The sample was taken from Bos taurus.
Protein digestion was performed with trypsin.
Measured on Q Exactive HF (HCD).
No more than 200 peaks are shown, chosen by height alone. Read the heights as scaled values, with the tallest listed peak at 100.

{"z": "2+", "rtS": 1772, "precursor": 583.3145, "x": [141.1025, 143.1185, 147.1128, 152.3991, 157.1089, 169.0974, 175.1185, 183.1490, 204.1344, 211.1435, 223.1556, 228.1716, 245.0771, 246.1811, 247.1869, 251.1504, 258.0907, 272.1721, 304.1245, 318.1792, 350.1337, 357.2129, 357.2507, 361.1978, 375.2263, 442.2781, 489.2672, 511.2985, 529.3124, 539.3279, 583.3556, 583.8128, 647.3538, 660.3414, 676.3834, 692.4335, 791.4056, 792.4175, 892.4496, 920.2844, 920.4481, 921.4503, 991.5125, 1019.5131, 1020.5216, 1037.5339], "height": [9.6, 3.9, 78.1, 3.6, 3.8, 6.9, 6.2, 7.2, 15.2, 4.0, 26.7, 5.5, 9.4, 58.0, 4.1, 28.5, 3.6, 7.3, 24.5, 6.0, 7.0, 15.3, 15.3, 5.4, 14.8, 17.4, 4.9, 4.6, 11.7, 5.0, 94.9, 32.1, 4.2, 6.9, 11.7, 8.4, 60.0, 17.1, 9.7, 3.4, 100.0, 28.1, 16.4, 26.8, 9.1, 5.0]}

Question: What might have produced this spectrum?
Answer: RSVVSFDEVK [0.99]

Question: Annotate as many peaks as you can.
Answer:
147.11 y1+
228.17 y2-H2O+
245.08 internal DE
246.18 y2+
247.19 y2+ M+1
350.13 internal SFD
357.21 y3-H2O+
375.23 y3+
442.28 b4+
511.30 b5-H2O+
529.31 b5+
676.38 b6+
791.41 b7+
892.45 a8+
920.45 b8+
921.45 b8+ M+1
991.51 y9-H2O+
1019.51 b9+
1020.52 b9+ M+1

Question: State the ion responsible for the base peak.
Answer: m/z 920.4481, ion b8+, the first 8 residues (RSVVSFDE), charge 1+.

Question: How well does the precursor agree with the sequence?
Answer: We calculate m/z 583.3142, so the error is +0.5 ppm.

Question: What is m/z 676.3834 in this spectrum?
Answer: What appears at m/z 676.3834 is b6+, namely the first 6 residues (RSVVSF), charge 1+.

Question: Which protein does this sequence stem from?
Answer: Scaffold attachment factor B (SAFB, A0AAF6DM79), residues 658 to 667.